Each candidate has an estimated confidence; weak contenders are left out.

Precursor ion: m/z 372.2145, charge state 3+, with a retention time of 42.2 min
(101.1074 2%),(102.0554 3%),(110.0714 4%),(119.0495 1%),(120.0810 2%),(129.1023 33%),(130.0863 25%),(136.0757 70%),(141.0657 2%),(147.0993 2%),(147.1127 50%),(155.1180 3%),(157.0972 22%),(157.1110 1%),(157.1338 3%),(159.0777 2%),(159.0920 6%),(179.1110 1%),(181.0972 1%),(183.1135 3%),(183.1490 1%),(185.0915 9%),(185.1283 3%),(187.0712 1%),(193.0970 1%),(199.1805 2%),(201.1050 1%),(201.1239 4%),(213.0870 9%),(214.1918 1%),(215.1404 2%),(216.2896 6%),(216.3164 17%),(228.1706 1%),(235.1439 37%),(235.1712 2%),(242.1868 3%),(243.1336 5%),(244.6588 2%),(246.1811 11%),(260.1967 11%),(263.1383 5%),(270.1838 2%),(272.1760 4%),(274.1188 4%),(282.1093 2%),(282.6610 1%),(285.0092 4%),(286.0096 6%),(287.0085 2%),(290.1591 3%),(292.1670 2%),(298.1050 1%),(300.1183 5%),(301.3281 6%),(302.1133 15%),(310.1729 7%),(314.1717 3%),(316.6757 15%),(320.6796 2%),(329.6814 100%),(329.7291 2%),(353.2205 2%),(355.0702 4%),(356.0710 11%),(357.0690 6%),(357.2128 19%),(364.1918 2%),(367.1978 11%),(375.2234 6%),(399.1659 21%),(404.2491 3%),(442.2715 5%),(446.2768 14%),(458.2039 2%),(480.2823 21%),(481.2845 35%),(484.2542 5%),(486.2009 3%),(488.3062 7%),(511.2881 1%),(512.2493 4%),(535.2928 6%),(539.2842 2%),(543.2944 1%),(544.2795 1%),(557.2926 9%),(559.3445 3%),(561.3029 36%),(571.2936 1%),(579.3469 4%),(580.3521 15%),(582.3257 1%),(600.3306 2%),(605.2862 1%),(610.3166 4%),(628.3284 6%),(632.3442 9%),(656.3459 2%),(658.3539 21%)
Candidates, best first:
1) KVEPGFVPNK: moderate, 70%
Precursor neutral mass: 1113.622 Da
Fragment annotation: 101.11 is a1 | 102.06 is imm E | 120.08 is imm F | 129.10 is y1-H2O | 130.09 is y1-NH3 | 147.11 is y1 | 179.11 is b3^2 | 228.17 is b2 | 320.68 is b6-H2O^2 | 329.68 is b6^2 | 357.21 is b3 | 511.29 is b5 | 658.35 is b6

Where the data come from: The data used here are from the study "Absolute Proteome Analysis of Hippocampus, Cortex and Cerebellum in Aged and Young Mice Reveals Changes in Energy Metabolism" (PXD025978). Sample from Mus musculus. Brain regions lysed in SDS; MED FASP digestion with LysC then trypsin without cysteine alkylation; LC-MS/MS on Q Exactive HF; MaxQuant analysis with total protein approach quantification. The protein sample was treated with trypsin for digestion. Data were collected with HCD fragmentation on Q Exactive HF.